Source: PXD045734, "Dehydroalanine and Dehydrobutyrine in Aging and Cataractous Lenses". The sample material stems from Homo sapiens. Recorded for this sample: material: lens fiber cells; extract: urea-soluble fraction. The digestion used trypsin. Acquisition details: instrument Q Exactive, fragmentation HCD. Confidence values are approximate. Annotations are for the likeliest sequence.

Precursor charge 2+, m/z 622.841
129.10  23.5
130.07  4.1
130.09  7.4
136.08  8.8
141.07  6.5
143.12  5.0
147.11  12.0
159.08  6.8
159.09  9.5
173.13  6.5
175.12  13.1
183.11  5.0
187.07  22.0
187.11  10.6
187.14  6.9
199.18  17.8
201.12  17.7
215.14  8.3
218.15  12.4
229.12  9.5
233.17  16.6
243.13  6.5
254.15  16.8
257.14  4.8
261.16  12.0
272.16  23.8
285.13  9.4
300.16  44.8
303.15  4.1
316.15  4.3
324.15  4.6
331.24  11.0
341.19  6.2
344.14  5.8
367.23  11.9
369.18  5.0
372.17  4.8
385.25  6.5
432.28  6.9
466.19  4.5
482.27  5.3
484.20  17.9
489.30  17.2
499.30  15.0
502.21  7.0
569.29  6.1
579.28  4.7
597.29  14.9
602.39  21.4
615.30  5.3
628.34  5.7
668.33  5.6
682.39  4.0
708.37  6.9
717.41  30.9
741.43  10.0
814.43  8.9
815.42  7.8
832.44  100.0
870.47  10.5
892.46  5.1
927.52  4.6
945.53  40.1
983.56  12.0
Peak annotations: 129.10 (y1-18) | 130.09 (y1-17) | 147.11 (y1) | 159.08 (a2) | 187.07 (b2) | 187.14 (internal-TI-28) | 201.12 (y2-17) | 215.14 (internal-TI) | 218.15 (y2) | 229.12 (internal-DL) | 272.16 (a3) | 300.16 (b3) | 331.24 (y3) | 344.14 (internal-IN(+0.98)N(+0.98)) | 385.25 (internal-LGTI) | 432.28 (y4) | 489.30 (y5) | 602.39 (y6) | 717.41 (y7) | 814.43 (y8-18) | 815.42 (y8-17) | 832.44 (y8) | 927.52 (y9-18) | 945.53 (y9)
Candidates: {"ADLIN(+0.98)N(+0.98)LGTIAK": 0.99}
Modified residues: deamidation on N5 and deamidation on N6
Molecular formula: C54H93N13O20
Monoisotopic mass: 1243.6660 Da
Matched intensity: 58%
Bond coverage: 10 of 11
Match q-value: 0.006
Measured neutral mass: 1243.667 Da